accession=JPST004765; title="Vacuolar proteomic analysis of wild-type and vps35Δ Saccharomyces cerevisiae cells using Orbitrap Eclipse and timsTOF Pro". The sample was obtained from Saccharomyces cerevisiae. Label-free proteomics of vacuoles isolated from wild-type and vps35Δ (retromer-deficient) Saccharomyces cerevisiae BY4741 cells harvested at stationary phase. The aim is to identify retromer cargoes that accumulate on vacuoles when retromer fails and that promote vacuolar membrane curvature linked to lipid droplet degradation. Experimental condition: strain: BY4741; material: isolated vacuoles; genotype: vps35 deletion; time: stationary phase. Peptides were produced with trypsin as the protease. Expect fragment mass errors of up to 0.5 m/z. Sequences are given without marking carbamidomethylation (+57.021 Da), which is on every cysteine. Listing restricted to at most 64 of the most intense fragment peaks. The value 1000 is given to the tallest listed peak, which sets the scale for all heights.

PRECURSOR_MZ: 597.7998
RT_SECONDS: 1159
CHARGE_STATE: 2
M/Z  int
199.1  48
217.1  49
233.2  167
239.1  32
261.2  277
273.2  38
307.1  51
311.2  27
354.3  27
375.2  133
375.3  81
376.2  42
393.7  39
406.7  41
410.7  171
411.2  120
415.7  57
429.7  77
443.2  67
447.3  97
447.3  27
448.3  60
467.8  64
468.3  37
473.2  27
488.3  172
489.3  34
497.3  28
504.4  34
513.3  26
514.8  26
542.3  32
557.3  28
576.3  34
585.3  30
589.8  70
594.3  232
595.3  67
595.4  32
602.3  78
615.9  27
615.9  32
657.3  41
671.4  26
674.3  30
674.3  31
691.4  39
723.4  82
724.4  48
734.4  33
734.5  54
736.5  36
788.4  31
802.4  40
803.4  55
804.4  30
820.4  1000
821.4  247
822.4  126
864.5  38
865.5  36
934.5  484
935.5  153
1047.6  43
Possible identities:
1) FLNPEFNWK | 99%
Modified residues: none
Theoretical neutral mass: 1193.5869 Da
Error: -1.6 ppm
Bond coverage: 6 of 8
Protein match: Sorting nexin-41 (SNX41, Q04053)
Residues: 228-236
Protein's organism: Saccharomyces cerevisiae
Measured neutral mass: 1193.585 Da
Residues whose order the peaks leave open: N7-K9
Fragment assignments: a2 (233.2) | b2 (261.2) | b3 (375.2) | y6^2 (410.7) | y3 (447.3) | y7^2 (467.8) | y4-H2O (576.3) | y4 (594.3) | y4 iso1 (595.3) | y5 (723.4) | y5 iso1 (724.4) | y6-H2O (802.4) | y6-NH3 (803.4) | y6-NH3 iso1 (804.4) | y6 (820.4) | y6 iso1 (821.4) | y7 (934.5) | y7 iso1 (935.5) | y8 (1047.6)